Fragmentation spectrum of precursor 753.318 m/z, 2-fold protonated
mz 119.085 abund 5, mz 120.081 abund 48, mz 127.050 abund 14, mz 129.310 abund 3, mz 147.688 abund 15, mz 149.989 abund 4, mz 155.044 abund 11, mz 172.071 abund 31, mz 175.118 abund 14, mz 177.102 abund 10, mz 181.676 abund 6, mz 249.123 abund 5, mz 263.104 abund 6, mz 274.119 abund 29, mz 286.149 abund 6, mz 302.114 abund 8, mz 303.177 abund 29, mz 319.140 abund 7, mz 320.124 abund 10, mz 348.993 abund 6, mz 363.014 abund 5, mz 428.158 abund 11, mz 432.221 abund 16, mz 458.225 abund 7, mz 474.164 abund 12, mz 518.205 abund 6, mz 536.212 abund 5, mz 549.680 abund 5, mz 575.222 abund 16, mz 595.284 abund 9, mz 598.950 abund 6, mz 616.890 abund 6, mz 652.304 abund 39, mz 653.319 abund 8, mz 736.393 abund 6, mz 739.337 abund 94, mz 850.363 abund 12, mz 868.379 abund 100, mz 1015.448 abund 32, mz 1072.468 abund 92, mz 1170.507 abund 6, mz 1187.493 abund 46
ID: GNFDGFESGYEQR
Estimated probability: 99%
Other possibilities: -
Theoretical neutral mass: 1504.6219 Da
Bonds covered: 11 of 12
Protein: ABC transporter F family member 4 (ABCF4, Q9M1H3)
Protein positions: 399-411
Taxon: Arabidopsis thaliana
Observed mass: 1504.621 Da
Peaks accounted for: 120.08 -> immonium F, 155.04 -> b2-NH3, 172.07 -> b2, 175.12 -> y1, 263.10 -> internal-FD, 286.15 -> y2-NH3, 302.11 -> b3-NH3, 303.18 -> y2, 319.14 -> b3, 320.12 -> internal-FDG, 432.22 -> y3, 474.16 -> b5-NH3, 595.28 -> y4, 652.30 -> y5, 739.34 -> y6, 850.36 -> y7-H2O, 868.38 -> y7, 1015.45 -> y8, 1072.47 -> y9, 1187.49 -> y10

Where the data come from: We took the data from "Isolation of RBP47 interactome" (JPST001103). Derived from Arabidopsis thaliana. The sample: material: leaf; extract: anti-GFP immunoprecipitate, on-bead tryptic digest. Digestion was done with trypsin. Which instrument? LTQ Orbitrap.